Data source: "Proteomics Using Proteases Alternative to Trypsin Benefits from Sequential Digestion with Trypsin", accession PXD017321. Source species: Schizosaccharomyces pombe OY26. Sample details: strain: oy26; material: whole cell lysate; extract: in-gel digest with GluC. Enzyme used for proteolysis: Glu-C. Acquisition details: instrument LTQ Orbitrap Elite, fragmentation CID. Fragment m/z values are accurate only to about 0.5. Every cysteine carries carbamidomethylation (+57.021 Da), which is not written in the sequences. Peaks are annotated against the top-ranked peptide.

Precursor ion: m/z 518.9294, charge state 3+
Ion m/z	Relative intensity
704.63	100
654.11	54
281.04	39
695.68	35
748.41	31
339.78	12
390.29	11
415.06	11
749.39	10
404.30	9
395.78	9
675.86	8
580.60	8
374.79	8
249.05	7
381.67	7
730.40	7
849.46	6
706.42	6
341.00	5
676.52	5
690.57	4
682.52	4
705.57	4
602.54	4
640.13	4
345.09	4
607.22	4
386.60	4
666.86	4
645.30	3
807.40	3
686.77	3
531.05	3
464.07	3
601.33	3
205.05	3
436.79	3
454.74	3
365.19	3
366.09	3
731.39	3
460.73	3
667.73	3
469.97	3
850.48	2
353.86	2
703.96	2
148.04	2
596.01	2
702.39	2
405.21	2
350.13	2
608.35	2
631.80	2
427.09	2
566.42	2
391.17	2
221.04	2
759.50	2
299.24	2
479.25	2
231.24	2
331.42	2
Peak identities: 148.04 (y1 +E) | 249.05 (y2 +T) | 748.41 (y6) | 374.79 (y6(2+)) | 849.46 (y7 +T) | 596.01 (y10(2+) +NKV) | 675.86 (y11(2+) +C) | 205.05 (b2 +FG) | 365.19 (b3 +C) | 479.25 (b4 +N) | 607.22 (b5 +K) | 706.42 (b6 +V) | 807.40 (b7 +T) | 404.30 (b7(2+)) | 580.60 (b10(2+) +PRV) | 654.11 (b11(2+) +F) | 704.63 (y12(2+) or b12(2+)) | 749.39 (y6 isotope) | 850.48 (y7 isotope)
Assignment: FGCNKVTPRVFTE
Confidence: 99%
Mods: only the fixed ones; Theoretical neutral mass: 1553.7660 Da; Mass error: +0.2 ppm; Cleavages seen: 9 of 12